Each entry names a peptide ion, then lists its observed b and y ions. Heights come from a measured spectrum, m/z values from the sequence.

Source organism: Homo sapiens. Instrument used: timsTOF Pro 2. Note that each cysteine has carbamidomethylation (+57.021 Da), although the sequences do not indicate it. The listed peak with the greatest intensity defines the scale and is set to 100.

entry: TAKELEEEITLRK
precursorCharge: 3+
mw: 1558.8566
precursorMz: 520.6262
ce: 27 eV
m/z | Rel. Int. | Annotation
259.18 | 8.84 | y(4)(2+)
301.19 | 25.17 | b(3)
303.21 | 17.69 | y(2)
336.68 | 100.00 | b(6)(2+)
380.24 | 19.04 | y(6)(2+)
401.20 | 31.30 | b(7)(2+)
416.30 | 51.71 | y(3)
430.23 | 41.50 | b(4)
444.76 | 42.19 | y(7)(2+)
465.72 | 29.25 | b(8)(2+)
509.28 | 32.64 | y(8)(2+)
517.35 | 92.53 | y(4)
543.31 | 31.98 | b(5)
565.82 | 6.81 | y(9)(2+)
630.35 | 17.69 | y(10)(2+)
630.43 | 37.43 | y(5)
672.36 | 19.73 | b(6)
694.39 | 41.50 | y(11)(2+)
707.38 | 15.65 | b(12)(2+)
729.91 | 18.37 | y(12)(2+)
759.47 | 74.17 | y(6)
801.40 | 45.58 | b(7)
888.51 | 16.32 | y(7)
930.44 | 14.28 | b(8)
1017.56 | 29.25 | y(8)
1130.64 | 40.14 | y(9)

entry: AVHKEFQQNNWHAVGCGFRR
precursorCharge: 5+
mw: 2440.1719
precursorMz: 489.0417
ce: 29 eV
m/z | Rel. Int. | Annotation
308.17 | 49.71 | b(3)
426.22 | 31.01 | y(7)(2+)
461.74 | 100.00 | y(8)(2+)
478.29 | 6.43 | y(3)
484.75 | 36.84 | b(8)(2+)
530.27 | 40.94 | y(9)(2+)
535.31 | 12.87 | y(4)
565.31 | 38.60 | b(5)
712.38 | 6.43 | b(6)
737.35 | 39.18 | y(12)(2+)
752.36 | 35.08 | y(6)
760.36 | 7.60 | b(12)(2+)
851.43 | 12.28 | y(7)
865.41 | 15.21 | y(14)(2+)

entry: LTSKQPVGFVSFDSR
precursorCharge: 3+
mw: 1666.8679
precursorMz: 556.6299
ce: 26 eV
m/z | Rel. Int. | Annotation
262.15 | 85.50 | y(2)
479.77 | 33.86 | b(9)(2+)
524.25 | 37.08 | y(4)
611.28 | 100.00 | y(5)
710.35 | 37.08 | y(6)
727.38 | 51.61 | y(13)(2+)
811.47 | 70.95 | b(8)
857.42 | 72.56 | y(7)
914.44 | 46.78 | y(8)
1013.51 | 41.94 | y(9)

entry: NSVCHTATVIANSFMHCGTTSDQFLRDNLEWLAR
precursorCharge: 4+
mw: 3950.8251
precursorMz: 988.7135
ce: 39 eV
m/z | Rel. Int. | Annotation
301.15 | 75.00 | b(3)
436.19 | 32.15 | b(8)(2+)
461.18 | 16.66 | b(4)
699.29 | 36.91 | b(6)
780.92 | 100.00 | y(12)(2+)
871.37 | 27.39 | b(8)
1011.51 | 79.79 | y(17)(2+)
1160.05 | 58.35 | y(19)(2+)
1268.61 | 54.79 | b(12)
1399.64 | 14.28 | y(23)(2+)

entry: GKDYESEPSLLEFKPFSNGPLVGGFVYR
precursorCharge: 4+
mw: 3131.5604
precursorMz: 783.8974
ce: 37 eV
m/z | Rel. Int. | Annotation
301.15 | 6.63 | b(3)
338.18 | 9.71 | y(2)
399.22 | 13.59 | y(7)(2+)
405.17 | 14.56 | b(7)(2+)
437.25 | 13.43 | y(3)
453.70 | 4.05 | b(8)(2+)
464.21 | 4.86 | b(4)
497.21 | 11.49 | b(9)(2+)
504.29 | 15.86 | y(9)(2+)
532.80 | 1.94 | y(10)(2+)
553.75 | 13.76 | b(10)(2+)
584.32 | 7.12 | y(4)
593.26 | 16.99 | b(5)
610.30 | 16.35 | b(11)(2+)
633.34 | 1.62 | y(12)(2+)
641.34 | 15.05 | y(5)
674.82 | 9.06 | b(12)(2+)
680.29 | 7.28 | b(6)
698.36 | 100.00 | y(6)
755.40 | 15.54 | y(14)(2+)
797.43 | 18.77 | y(7)
809.33 | 20.23 | b(7)
906.38 | 3.40 | b(8)
910.51 | 6.79 | y(8)
934.46 | 3.72 | b(16)(2+)
957.50 | 1.94 | y(17)(2+)
977.98 | 7.60 | b(17)(2+)
993.42 | 1.62 | b(9)
1007.57 | 1.62 | y(9)
1035.00 | 6.79 | b(18)(2+)
1063.51 | 11.16 | b(19)(2+)
1064.59 | 3.56 | y(10)
1106.50 | 7.45 | b(10)
1114.10 | 1.62 | y(20)(2+)
1162.63 | 3.56 | y(21)(2+)
1168.58 | 3.56 | b(21)(2+)
1178.63 | 3.40 | y(11)
1219.58 | 3.88 | b(11)
1265.66 | 1.94 | y(12)
1348.63 | 3.88 | b(12)
1495.70 | 6.63 | b(13)
1509.78 | 4.37 | y(14)

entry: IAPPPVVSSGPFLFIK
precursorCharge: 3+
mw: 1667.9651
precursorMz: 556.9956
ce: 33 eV
m/z | Rel. Int. | Annotation
379.23 | 46.56 | b(4)
382.74 | 62.06 | y(6)(2+)
407.27 | 100.00 | y(3)
520.35 | 91.36 | y(4)
575.36 | 34.47 | b(6)
667.42 | 65.53 | y(5)
742.93 | 20.69 | y(14)(2+)
764.47 | 72.41 | y(6)
821.49 | 58.64 | y(7)

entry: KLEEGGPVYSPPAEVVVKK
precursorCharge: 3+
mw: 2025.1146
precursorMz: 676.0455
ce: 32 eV
m/z | Rel. Int. | Annotation
275.21 | 4.80 | y(2)
356.19 | 25.32 | b(7)(2+)
405.72 | 4.80 | b(8)(2+)
435.28 | 28.83 | y(8)(2+)
473.34 | 29.69 | y(4)
483.80 | 100.00 | y(9)(2+)
487.25 | 13.54 | b(9)(2+)
527.32 | 29.69 | y(10)(2+)
530.77 | 44.53 | b(10)(2+)
572.41 | 68.99 | y(5)
579.30 | 17.47 | b(11)(2+)
608.85 | 19.21 | y(11)(2+)
614.31 | 32.74 | b(6)
663.34 | 15.28 | b(13)(2+)
701.46 | 11.79 | y(6)
711.37 | 17.03 | b(7)
772.49 | 4.37 | y(7)
810.44 | 18.33 | b(8)
828.45 | 4.37 | y(16)(2+)
869.55 | 16.16 | y(8)
966.60 | 23.58 | y(9)
973.50 | 4.37 | b(9)
1053.63 | 5.68 | y(10)
1060.53 | 23.14 | b(10)
1216.69 | 10.92 | y(11)
1315.76 | 4.37 | y(12)

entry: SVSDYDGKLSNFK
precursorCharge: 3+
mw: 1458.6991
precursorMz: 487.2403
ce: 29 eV
m/z | Rel. Int. | Annotation
397.23 | 41.31 | y(7)(2+)
454.75 | 73.93 | y(8)(2+)
495.26 | 63.04 | y(4)
536.28 | 40.21 | y(9)(2+)
593.79 | 48.90 | y(10)(2+)
608.34 | 100.00 | y(5)
637.31 | 38.04 | y(11)(2+)
667.26 | 46.73 | b(6)
793.46 | 14.14 | y(7)
908.48 | 63.04 | y(8)

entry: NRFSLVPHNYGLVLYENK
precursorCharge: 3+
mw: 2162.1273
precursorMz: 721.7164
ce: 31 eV
m/z | Rel. Int. | Annotation
261.16 | 26.22 | y(2)
271.15 | 32.52 | b(2)
359.21 | 44.17 | b(6)(2+)
390.20 | 11.16 | y(3)
407.73 | 22.81 | b(7)(2+)
476.26 | 24.27 | b(8)(2+)
533.28 | 35.42 | b(9)(2+)
553.26 | 48.54 | y(4)
614.81 | 11.16 | b(10)(2+)
618.34 | 27.17 | b(5)
643.33 | 50.49 | b(11)(2+)
666.35 | 5.34 | y(5)
699.87 | 33.01 | b(12)(2+)
717.40 | 100.00 | b(6)
723.87 | 25.24 | y(12)(2+)
749.40 | 26.22 | b(13)(2+)
765.41 | 26.22 | y(6)
805.94 | 26.71 | b(14)(2+)
878.50 | 20.39 | y(7)
887.48 | 14.56 | b(15)(2+)
935.52 | 17.48 | y(8)
951.52 | 21.36 | b(8)
952.00 | 23.30 | b(16)(2+)
1009.02 | 14.07 | b(17)(2+)
1098.58 | 25.24 | y(9)
1212.63 | 25.73 | y(10)
1349.68 | 10.68 | y(11)
1446.74 | 26.22 | y(12)

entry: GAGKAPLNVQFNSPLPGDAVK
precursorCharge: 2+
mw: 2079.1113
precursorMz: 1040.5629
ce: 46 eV
m/z | Rel. Int. | Annotation
314.18 | 51.22 | b(4)
317.22 | 100.00 | y(3)
385.22 | 69.53 | b(5)
586.32 | 67.09 | y(6)
595.36 | 51.22 | b(7)
709.40 | 12.19 | b(8)
796.46 | 67.09 | y(8)
808.47 | 60.99 | b(9)
883.49 | 12.19 | y(9)
936.53 | 13.42 | b(10)
1144.60 | 34.16 | y(11)
1272.66 | 56.10 | y(12)
1284.67 | 48.78 | b(13)
1371.73 | 15.86 | y(13)
1381.72 | 25.61 | b(14)
1485.77 | 37.79 | y(14)
1494.81 | 84.13 | b(15)
1591.86 | 28.05 | b(16)
1598.85 | 14.64 | y(15)
1695.91 | 64.65 | y(16)

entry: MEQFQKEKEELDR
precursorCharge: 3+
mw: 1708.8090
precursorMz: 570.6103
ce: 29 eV
m/z | Rel. Int. | Annotation
261.09 | 56.79 | b(2)
403.23 | 62.94 | y(3)
532.27 | 29.64 | y(4)
587.81 | 12.35 | y(9)(2+)
661.32 | 27.15 | y(5)
661.34 | 100.00 | y(10)(2+)
725.37 | 43.21 | y(11)(2+)
789.89 | 91.36 | y(12)(2+)
918.45 | 70.36 | y(7)
1046.55 | 37.04 | y(8)